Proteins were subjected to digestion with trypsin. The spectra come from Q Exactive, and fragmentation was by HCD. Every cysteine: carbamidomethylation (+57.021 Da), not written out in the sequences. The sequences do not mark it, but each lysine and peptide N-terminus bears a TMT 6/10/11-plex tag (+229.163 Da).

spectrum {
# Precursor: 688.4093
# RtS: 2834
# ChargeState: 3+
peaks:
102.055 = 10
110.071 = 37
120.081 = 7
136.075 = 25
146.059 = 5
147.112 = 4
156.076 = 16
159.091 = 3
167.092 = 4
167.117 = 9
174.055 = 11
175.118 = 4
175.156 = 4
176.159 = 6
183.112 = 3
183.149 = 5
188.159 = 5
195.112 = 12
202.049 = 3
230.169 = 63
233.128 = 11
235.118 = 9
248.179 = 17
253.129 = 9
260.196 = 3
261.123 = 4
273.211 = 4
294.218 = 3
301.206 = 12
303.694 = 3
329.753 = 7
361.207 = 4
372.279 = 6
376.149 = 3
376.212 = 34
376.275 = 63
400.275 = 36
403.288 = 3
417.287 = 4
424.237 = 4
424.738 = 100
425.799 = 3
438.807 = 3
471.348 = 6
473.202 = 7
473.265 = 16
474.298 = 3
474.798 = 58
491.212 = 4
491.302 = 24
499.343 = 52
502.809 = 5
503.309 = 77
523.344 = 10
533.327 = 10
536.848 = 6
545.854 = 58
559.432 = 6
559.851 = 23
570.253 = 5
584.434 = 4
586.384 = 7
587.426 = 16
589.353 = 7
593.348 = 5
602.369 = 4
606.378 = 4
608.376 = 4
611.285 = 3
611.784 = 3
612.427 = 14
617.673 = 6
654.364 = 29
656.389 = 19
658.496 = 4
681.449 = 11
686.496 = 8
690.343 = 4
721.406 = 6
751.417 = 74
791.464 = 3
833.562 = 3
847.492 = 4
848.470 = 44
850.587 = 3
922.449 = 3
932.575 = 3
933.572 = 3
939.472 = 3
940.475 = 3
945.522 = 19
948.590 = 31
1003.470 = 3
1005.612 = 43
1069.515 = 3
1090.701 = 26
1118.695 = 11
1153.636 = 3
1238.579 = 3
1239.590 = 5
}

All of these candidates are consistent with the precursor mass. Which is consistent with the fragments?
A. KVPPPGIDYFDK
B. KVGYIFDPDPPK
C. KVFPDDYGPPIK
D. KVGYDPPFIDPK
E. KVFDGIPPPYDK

Option E.

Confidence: 99%
Matched peaks: 376.275: y1 | 491.302: y2 | 654.364: y3 | 751.417: y4 | 376.212: y4++ | 848.470: y5 | 424.738: y5++ | 945.522: y6 | 473.265: y6++ | 587.426: b1 | 294.218: b1++ | 686.496: b2 | 833.562: b3 | 417.287: b3++ | 948.590: b4 | 474.798: b4++ | 1005.612: b5 | 503.309: b5++ | 1118.695: b6 | 559.851: b6++ | 608.376: b7++ | 559.432: a1 | 658.496: a2 | 1090.701: a6 | 167.117: int PP-CO | 195.112: int PP | 233.128: int PY-CO | 261.123: int PY | 376.149: int PYD | 473.202: int PPYD | 570.253: int PPPYD | 120.081: immonium F | 136.075: immonium Y | 230.169: whole tag